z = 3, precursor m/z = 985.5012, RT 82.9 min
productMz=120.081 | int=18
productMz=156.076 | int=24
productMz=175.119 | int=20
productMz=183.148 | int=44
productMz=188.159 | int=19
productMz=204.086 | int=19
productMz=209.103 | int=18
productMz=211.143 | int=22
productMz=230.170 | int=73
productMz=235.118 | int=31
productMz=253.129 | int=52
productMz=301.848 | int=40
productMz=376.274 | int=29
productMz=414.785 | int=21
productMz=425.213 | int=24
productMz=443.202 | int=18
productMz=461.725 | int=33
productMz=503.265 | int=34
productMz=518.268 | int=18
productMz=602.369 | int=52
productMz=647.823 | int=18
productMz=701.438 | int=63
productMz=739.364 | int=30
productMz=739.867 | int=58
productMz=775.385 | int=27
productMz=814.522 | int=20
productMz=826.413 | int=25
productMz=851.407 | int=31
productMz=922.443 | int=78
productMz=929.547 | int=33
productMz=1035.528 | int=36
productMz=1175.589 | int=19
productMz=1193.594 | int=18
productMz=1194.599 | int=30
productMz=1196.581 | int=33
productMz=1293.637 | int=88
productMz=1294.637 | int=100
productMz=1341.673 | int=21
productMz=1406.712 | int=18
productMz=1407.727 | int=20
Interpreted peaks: y1 +R at 175.119 | y5 at 518.268 | y8 +PNP at 826.413 | y11 +PLC(cam) at 1196.581 | y12 +P at 1293.637 | y13 +L at 1406.712 | b3 +(tmt)-SAD at 503.265 | b6 +GYQ at 851.407 | b7 +A at 922.443 | b8 +I at 1035.528 | b10 +AS at 1193.594 | b12^2 +FH at 739.364 | b10-H2O at 1175.589 | internal-ASFH at 443.202 | Imm-F at 120.081 | tag ion at 230.170 | y12 M+1 at 1294.637 | y13 M+1 at 1407.727
First choice: (tmt)-SADGYQAIASFHALPPLC(cam)PNPSAANR (confidence 0.90)
PTMs: a TMT 6/10/11-plex tag on the N-terminus and carbamidomethylation on C18; Formula: C127[13C]4H201N36[15N]O39S; Precursor error: +3.7 ppm; Intensity explained: 49%; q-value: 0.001; Protein: Hemocyanin type 1 (A0A7R6RYX0); Precursor neutral mass: 2953.482 Da

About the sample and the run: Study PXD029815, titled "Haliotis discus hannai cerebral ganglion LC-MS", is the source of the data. The analysed material came from Haliotis discus hannai. Sample conditions: run type: fraction series; material: cerebral ganglion; time of day: 00:00 (group D) and 12:00 (group L) mixed in TMT set. The enzyme used for digestion was trypsin. For these measurements the instrument was LTQ FT and fragmentation was done by HCD.